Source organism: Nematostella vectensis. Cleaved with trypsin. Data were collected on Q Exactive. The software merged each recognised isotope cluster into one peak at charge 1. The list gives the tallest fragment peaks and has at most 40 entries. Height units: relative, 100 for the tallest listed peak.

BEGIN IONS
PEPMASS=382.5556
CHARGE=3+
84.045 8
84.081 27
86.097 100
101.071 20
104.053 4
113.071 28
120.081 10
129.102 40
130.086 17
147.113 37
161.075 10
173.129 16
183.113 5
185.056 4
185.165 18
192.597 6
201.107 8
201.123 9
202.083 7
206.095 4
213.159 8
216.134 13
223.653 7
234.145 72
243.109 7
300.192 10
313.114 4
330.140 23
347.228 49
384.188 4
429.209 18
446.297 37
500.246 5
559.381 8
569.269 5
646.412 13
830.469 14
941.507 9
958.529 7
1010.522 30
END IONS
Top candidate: SNQVASLVISK [99%]
PTMs: none
Calculated monoisotopic mass: 1144.6452 Da
Bonds covered: 9 of 10
Order taken from the database: S1-N2
Assignments: y1+ at 147.113 | y2+ at 234.145 | y3+ at 347.228 | y4+ at 446.297 | y4++ at 223.653 | y5+ at 559.381 | y6+ at 646.412 | b2+ at 202.083 | b3+ at 330.140 | b4+ at 429.209 | b5+ at 500.246 | y1-H2O+ at 129.102 | y1-NH3+ at 130.086 | y2-H2O+ at 216.134 | b2-NH3+ at 185.056 | b3-NH3+ at 313.114 | b6-H2O+ at 569.269 | int. SL-CO at 173.129 | int. SL-H2O at 183.113 | int. LV-CO at 185.165 | int. SL at 201.123 | int. LV at 213.159 | int. NQ at 243.109 | int. SLV at 300.192 | Imm-Q-NH3 at 84.045 | Imm-K-NH3 at 84.081 | Imm-L/I at 86.097 | Imm-Q at 101.071